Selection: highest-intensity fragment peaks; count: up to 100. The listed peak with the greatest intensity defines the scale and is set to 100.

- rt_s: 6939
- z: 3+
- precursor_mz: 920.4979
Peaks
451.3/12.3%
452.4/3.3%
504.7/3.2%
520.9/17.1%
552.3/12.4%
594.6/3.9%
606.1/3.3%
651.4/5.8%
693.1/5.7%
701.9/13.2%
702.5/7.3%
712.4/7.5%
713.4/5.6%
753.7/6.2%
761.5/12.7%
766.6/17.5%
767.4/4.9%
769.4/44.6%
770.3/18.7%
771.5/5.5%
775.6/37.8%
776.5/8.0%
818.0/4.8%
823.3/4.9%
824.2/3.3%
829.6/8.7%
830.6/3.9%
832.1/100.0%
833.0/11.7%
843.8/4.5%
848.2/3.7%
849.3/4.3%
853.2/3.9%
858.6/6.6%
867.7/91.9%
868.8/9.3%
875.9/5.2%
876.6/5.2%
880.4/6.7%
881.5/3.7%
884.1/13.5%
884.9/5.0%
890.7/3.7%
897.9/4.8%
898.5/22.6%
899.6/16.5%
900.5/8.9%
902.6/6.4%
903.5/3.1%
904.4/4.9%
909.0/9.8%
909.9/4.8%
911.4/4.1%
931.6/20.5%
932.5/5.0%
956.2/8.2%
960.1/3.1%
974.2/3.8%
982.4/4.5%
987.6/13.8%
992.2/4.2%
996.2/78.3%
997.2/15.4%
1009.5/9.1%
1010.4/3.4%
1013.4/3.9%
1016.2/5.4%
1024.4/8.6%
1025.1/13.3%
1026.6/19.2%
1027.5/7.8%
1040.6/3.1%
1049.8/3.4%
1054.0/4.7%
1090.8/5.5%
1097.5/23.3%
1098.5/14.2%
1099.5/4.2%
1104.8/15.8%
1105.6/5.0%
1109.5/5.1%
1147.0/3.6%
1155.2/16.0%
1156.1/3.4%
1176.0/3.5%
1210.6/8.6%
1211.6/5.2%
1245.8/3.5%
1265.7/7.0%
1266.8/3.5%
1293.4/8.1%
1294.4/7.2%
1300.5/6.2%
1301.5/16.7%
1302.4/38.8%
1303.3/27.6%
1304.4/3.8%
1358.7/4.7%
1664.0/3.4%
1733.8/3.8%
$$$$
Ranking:
- (+304.21)-K(+304.21)TSDFNTFLAQEGC(+57.02)TK(+304.21), probability 0.99
PTMs: a TMTpro tag on the N-terminus, a TMTpro tag on K1, carbamidomethylation on C14 and a TMTpro tag on K16; Formula: C103[13C]21H198N24[15N]6O37S; Calculated mass: 2758.4782 Da; Error: -2.3 ppm; Bonds covered: 11 of 15; Protein: Cysteine and histidine-rich domain-containing protein 1 (CHORDC1, Q9UHD1); Species: Homo sapiens; Precursor neutral mass: 2758.472 Da; Stretches of unproven order: K1-D4, F5-N6
Peak identities:
* 451.3 = y1
* 552.3 = y2
* 712.4 = y3
* 769.4 = y4
* 898.5 = y5
* 1026.6 = y6
* 1097.5 = y7
* 1210.6 = y8
* 1040.6 = b4
* 520.9 = b4 2+
* 651.4 = b6 2+
* 701.9 = b7 2+
* 775.6 = b8 2+
* 832.1 = b9 2+
* 867.7 = b10 2+
* 931.6 = b11 2+
* 996.2 = b12 2+
* 1024.4 = b13 2+
* 1104.8 = b14 2+
* 1155.2 = b15 2+
* 880.4 = y5-H2O
* 1009.5 = y6-NH3
* 909.0 = y13-H2O 2+
* 766.6 = b8-H2O 2+
* 452.4 = y1 M+1
* 770.3 = y4 M+1
* 881.5 = y5-H2O M+1
* 899.6 = y5 M+1
* 1010.4 = y6-NH3 M+1
* 1027.5 = y6 M+1
* 1098.5 = y7 M+1
* 1211.6 = y8 M+1

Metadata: The sample was sourced from Homo sapiens. Experimental condition: strain: HEK293A; material: cells; extract: streptavidin pulldown of biotinylated proteins; multiplexed conditions: Galphaq(Q209L)-TurboID, Galphaq(wild type)-TurboID, TurboID-CaaX control. The peptides result from digestion with trypsin. Mass spectrometer: Orbitrap Fusion. Fragmentation method: CID. Fragment m/z values are accurate only to about 0.5.